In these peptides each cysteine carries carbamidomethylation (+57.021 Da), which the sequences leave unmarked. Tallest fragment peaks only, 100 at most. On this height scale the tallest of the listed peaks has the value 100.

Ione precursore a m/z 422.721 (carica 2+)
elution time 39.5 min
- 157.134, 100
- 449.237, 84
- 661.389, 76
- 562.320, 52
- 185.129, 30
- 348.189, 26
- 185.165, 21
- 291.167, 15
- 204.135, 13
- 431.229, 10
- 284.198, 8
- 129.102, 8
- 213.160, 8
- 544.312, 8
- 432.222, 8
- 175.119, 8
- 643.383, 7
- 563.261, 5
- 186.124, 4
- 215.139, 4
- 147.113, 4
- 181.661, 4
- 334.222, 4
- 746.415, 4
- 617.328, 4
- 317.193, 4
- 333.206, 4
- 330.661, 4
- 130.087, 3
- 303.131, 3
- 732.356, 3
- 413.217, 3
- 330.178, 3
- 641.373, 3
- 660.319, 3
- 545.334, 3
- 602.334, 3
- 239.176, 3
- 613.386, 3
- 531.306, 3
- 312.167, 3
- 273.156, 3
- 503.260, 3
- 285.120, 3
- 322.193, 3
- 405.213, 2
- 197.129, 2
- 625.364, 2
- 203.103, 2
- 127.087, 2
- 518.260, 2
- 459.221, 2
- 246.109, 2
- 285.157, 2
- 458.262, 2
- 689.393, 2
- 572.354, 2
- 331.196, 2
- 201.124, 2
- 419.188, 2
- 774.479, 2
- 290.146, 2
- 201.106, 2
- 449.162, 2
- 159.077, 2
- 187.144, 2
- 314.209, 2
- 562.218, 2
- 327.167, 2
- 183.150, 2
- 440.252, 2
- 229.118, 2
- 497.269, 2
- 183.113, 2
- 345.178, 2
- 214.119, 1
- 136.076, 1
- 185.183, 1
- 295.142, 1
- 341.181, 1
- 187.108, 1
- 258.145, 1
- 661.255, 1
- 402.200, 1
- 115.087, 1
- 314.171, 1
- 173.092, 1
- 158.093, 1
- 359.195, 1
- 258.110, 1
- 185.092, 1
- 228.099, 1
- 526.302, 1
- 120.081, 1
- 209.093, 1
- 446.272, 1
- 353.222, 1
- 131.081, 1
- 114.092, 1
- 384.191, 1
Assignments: {"175.119": "y1", "317.193": "y3", "432.222": "y4", "563.261": "y5", "660.319": "y6", "330.661": "y6 2+", "185.129": "b2", "413.217": "b4", "158.093": "y1-NH3", "157.134": "a2", "258.110": "int(DAA)"}
Top candidate: LAPMDAAR (99%)
Molecular formula: C35H61N11O11S
Monoisotopic mass: 843.4273 Da
Intensity explained: 25%
Bond coverage: 5 of 7
Protein match: Ribonuclease VapC27 (vapC27, P9WF83)
Protein positions: 58-65
Protein's organism: Mycobacterium tuberculosis
Order taken from the database: L1-A2
Another precursor seems to contribute: AIVITGSGK, charge 2, m/z 423.26; its peaks: y1 147.113, y2 204.135, b3 284.198, y3 291.167, y4 348.189, y5 449.237, y6 562.320, y7 661.389, y8 774.479

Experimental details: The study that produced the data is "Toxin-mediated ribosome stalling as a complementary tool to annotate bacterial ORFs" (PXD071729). Biological source: Mycobacterium tuberculosis H37Rv. Digest: trypsin. Source instrument: Orbitrap Eclipse.